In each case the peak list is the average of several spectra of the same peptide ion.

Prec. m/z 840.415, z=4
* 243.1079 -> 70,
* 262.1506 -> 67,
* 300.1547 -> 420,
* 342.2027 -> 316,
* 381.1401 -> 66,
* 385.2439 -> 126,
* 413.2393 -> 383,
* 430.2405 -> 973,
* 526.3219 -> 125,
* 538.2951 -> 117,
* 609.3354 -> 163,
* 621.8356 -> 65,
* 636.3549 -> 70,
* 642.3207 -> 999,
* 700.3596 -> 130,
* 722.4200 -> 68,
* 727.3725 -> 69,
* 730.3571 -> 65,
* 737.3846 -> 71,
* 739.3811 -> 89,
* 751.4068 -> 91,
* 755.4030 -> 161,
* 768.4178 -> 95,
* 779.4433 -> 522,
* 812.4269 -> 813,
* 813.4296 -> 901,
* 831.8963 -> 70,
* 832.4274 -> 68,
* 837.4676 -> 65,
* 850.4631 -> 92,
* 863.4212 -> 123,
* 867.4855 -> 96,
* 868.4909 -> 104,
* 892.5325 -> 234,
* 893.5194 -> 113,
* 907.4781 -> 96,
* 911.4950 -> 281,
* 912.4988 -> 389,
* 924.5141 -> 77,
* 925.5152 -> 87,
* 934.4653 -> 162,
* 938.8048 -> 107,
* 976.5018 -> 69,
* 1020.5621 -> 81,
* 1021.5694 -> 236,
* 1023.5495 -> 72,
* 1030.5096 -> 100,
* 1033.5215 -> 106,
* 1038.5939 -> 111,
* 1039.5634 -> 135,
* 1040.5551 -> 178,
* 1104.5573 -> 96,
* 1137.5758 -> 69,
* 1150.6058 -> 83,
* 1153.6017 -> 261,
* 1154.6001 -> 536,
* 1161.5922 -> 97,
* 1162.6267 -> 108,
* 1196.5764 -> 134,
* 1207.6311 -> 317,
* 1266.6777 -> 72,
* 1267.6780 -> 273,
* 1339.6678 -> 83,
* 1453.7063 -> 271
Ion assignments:
538.2951: y4
609.3354: y5 +A
722.4200: y6 +L
779.4433: y7 +G
892.5325: y8 +I
1021.5694: y9 +E
1150.6058: y10 +E
1207.6311: y11 +G
Peptide: PDN(+0.98)HHVSAEDLYKRLIDM(+15.99)GEEIGLATVYR - good, 90%
Protein's organism: Escherichia coli

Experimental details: This sample is of Escherichia coli origin. Note that fragmentation was by HCD.